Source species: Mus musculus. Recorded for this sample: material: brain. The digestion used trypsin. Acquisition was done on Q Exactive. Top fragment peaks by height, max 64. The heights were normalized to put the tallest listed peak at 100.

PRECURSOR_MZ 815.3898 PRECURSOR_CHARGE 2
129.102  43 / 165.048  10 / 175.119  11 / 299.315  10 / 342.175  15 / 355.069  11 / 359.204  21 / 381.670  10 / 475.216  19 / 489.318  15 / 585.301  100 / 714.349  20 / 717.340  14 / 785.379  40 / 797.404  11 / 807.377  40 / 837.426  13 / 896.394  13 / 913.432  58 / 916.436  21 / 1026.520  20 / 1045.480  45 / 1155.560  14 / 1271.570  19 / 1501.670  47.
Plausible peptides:
#1 KGSSDELQAEPEPSR (prob. 99%)
Modified residues: none | Monoisotopic mass: 1628.7642 Da | Precursor mass error: +0.5 ppm | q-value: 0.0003 | From protein: Discs large MAGUK scaffold protein 1 (Dlg1, D3Z3B8) | Organism: Mus musculus
Ions assigned:
129.102  43 "?" / 165.048  10 "?" / 175.119  11 "y(1)" / 299.315  10 "?" / 342.175  15 "b(4)-18" / 355.069  11 "?" / 359.204  21 "y(3)" / 381.670  10 "?" / 475.216  19 "b(5)" / 489.318  15 "?" / 585.301  100 "y(5)" / 714.349  20 "y(6)" / 717.340  14 "b(7)" / 785.379  40 "y(7)" / 797.404  11 "?" / 807.377  40 "?" / 837.426  13 "?" / 896.394  13 "?" / 913.432  58 "y(8)" / 916.436  21 "b(9)" / 1026.520  20 "y(9)" / 1045.480  45 "b(10)" / 1155.560  14 "y(10)" / 1271.570  19 "b(12)" / 1501.670  47 "y(14)".